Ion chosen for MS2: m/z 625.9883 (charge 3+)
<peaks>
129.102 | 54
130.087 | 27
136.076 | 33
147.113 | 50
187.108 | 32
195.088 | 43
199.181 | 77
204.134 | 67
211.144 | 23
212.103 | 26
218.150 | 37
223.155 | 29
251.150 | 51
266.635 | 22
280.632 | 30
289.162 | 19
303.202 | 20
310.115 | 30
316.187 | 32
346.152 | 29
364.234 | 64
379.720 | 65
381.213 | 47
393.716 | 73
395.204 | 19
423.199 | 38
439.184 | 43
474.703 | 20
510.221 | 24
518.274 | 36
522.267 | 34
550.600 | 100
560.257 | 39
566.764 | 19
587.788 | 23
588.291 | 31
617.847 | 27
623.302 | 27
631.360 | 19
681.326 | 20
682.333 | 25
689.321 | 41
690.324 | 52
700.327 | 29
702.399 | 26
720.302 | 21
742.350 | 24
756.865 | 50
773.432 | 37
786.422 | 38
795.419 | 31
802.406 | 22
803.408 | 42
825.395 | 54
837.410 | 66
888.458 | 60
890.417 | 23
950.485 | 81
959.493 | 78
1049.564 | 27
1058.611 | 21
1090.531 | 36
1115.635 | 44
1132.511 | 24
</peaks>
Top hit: LLHLDGHMADAALHYAK
Assignment confidence: low, 50%
Alternative assignments: LLHIDGHMADAALHYAK [low, 50%]
Leucine and isoleucine cannot be told apart here.
Explained peaks for the first candidate: 129.10: y1-H2O, 130.09: y1-NH3, 136.08: immonium Y, 147.11: y1, 199.18: a2, 218.15: y2, 316.19: y5++, 364.23: b3, 381.21: y3, 393.72: b7++, 518.27: y4, 550.60: y15+++, 587.79: b11++, 588.29: y16+++, 623.30: b12++, 631.36: y5, 700.33: y13++, 702.40: y6, 756.87: y14++, 773.43: y7, 786.42: b7, 825.40: y15++, 888.46: y8, 959.49: y9, 1090.53: y10
Likely also present: HGDLVSIDLVGK, 2+, precursor 626.85. Ions: 195.09: b2, 204.13: y2, 303.20: y3, 310.12: b3, 423.20: b4, 522.27: b5, 837.41: b8, 1049.56: b10, 1058.61: y10, 1115.64: y11

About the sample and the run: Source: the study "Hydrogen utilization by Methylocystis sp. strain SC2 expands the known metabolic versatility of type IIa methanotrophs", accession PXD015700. Sample organism: Methylocystis hydrogenophila. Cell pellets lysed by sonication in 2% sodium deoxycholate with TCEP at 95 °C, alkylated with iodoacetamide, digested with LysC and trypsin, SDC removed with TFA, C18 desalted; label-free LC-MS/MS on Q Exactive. The sample: strain: SC2; material: cells. Digest: trypsin. Instrument | Q Exactive.